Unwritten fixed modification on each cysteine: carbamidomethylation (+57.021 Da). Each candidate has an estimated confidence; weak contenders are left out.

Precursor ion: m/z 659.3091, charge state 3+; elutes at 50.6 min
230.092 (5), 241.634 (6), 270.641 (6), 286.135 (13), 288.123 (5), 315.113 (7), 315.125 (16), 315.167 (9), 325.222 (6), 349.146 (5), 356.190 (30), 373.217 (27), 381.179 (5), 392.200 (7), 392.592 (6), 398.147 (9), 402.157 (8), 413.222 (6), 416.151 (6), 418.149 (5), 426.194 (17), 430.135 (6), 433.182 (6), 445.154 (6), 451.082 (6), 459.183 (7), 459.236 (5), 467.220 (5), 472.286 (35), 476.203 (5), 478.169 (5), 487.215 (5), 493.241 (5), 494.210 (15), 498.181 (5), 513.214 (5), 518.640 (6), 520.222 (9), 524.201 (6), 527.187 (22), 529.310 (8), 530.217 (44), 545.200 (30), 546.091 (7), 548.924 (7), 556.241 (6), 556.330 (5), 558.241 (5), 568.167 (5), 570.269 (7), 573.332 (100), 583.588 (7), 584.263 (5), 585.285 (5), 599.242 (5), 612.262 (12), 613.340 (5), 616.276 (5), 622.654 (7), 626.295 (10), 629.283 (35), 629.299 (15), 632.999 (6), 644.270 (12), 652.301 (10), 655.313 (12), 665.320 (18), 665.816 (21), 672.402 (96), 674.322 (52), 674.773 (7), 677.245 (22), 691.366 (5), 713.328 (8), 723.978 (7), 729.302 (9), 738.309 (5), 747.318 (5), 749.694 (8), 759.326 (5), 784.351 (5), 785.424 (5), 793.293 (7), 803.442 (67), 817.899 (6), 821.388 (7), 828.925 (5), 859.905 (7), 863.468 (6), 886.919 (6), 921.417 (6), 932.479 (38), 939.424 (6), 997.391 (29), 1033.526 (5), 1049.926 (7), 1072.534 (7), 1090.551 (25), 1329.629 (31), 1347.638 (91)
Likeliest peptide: ADQSQVPCGTEMVTVPTR
Match confidence: 99%
Modifications: only the fixed ones
Elemental formula: C80H134N24O30S2
Precursor mass error: -4.3 ppm
Explained intensity: 59%
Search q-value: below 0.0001
Order not fixed by the main ion series: A1-Q3, P7-C8, P16-R18
Assignments: {"y3 +PTR": 373.217, "y4 +V": 472.286, "y5 +T": 573.332, "y6 +V": 672.402, "y7 +M": 803.442, "y8 +E": 932.479, "y9 +T": 1033.526, "y10 +G": 1090.551, "y12 +PC": 1347.638, "y12^2": 674.322, "b3 +ADQ": 315.125, "b4 +S": 402.157, "b5 +Q": 530.217, "b6 +V": 629.283, "y3-NH3": 356.190, "y7-H2O": 785.424, "y10-H2O": 1072.534, "y12-H2O": 1329.629, "y12-H2O^2": 665.320, "y12-NH3^2": 665.816, "y16-NH3^2": 886.919, "b6-NH3": 612.262, "int. SQV": 315.167, "int. DQSQ": 459.183, "int. PCGTE": 545.200}

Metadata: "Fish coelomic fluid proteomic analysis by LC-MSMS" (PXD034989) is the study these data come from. Proteins were subjected to digestion with trypsin. Which instrument? timsTOF Pro.